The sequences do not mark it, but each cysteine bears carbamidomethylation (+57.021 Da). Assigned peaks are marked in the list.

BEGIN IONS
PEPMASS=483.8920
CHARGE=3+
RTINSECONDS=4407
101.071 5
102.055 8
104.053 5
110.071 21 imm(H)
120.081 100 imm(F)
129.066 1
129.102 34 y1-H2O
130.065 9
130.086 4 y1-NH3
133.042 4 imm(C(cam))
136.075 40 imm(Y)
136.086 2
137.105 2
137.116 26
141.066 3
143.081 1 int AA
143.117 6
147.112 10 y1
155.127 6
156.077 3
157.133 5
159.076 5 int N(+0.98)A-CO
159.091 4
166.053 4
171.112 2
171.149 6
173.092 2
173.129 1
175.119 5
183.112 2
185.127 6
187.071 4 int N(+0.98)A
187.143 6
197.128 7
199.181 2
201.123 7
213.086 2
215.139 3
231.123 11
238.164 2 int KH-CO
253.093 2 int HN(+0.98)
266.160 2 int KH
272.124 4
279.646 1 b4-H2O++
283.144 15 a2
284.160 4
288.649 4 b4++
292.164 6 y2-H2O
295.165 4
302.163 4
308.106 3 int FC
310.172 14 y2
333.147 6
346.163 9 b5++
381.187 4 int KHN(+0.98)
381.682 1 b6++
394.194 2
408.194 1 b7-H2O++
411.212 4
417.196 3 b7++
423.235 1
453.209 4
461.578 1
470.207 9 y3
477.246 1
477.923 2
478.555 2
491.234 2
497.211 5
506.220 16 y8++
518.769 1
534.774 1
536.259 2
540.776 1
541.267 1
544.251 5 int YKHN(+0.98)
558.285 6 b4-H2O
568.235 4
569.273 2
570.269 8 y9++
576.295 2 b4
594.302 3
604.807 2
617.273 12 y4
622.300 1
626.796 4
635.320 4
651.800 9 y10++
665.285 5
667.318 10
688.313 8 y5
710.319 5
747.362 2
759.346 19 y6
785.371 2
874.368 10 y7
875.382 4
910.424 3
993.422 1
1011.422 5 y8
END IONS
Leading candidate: FYKHN(+0.98)AAFCYK 99%
Organism: Homo sapiens
Neutral mass: 1448.654 Da
Order taken from the database: none

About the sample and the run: Biological source: Homo sapiens. Experimental condition: material: prostate tissue (FFPE radical prostatectomy); extract: whole cell protein extract, SAX fractionated; method: Super-SILAC spike-in reference, Q Exactive. enzyme=trypsin. Method used for fragmentation: HCD.